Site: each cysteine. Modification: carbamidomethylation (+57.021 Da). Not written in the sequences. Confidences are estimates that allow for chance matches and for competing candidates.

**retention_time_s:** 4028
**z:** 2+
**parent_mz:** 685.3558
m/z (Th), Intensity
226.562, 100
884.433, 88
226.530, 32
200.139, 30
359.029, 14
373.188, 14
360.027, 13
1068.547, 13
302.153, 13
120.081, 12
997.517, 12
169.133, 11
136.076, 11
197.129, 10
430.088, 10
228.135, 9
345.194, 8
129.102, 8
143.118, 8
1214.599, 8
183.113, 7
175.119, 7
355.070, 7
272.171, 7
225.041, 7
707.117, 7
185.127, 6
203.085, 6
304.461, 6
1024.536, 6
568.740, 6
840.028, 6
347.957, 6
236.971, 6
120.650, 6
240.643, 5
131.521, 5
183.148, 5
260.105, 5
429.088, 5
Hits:
1. LGMALPNQWSPR, 90%
Modifications: none
Formula: C61H96N18O16S
Precursor error: -0.1 ppm
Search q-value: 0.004
Marked peaks:
a2+	143.118
y1+	175.119
internal GMA	260.105
y2+	272.171
b3+	302.153
a4+	345.194
b4+	373.188
y7+	884.433
y8+	997.517
y9+	1068.547

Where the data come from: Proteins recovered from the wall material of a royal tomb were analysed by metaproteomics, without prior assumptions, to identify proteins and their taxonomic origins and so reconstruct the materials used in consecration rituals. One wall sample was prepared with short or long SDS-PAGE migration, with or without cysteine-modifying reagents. Conditions of this sample: material: tomb wall material. Digestion protease: trypsin. Instrument: Orbitrap Exploris 480 (fragmentation by HCD).